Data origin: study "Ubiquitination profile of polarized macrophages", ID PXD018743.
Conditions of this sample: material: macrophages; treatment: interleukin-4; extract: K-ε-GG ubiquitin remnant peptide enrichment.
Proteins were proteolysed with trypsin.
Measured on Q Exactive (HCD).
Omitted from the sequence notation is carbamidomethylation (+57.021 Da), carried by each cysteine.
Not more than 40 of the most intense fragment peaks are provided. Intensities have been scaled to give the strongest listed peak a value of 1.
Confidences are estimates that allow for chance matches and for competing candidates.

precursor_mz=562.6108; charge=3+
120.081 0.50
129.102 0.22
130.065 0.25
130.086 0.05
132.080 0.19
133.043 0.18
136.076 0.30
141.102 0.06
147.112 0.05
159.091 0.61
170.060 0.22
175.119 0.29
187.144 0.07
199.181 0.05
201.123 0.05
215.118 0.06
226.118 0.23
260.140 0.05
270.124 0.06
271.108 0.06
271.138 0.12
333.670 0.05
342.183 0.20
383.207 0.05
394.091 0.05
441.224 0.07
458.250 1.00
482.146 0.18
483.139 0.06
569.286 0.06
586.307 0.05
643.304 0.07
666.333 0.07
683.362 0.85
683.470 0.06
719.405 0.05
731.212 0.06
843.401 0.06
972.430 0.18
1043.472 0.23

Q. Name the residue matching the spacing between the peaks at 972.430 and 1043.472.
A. The gap comes to 71.042. The residue that fits is alanine (A), residue mass 71.037.

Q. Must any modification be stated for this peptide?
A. Yes: a diglycine remnant of ubiquitin on K4.

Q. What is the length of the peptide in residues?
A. 12 residues long.

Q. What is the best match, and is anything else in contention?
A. WTIK[+114.0429]AECPQPWR
Confidence in the match: near certain

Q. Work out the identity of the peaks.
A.
- 133.043: imm C(cam)
- 159.091: imm W
- 175.119: y1
- 226.118: PQ internal
- 260.140: a2
- 270.124: b2-18
- 333.670: y5-17^2+
- 342.183: y5^2+
- 383.207: b3-18
- 441.224: y3-17
- 458.250: y3
- 569.286: y4-17
- 586.307: y4
- 643.304: y9^2+
- 666.333: y5-17
- 683.362: y5
- 843.401: y6
- 972.430: y7
- 1043.472: y8

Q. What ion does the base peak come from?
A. Ion y3 is the peak at m/z 458.250: the last 3 residues (PWR), charge 1+.

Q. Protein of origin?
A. Kelch-like protein 25 (Klhl25, Q8R2P1), residues 472 to 483.

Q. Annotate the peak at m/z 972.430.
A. The ion observed at m/z 972.430 is y7. It represents the last 7 residues (ECPQPWR), charge 1+.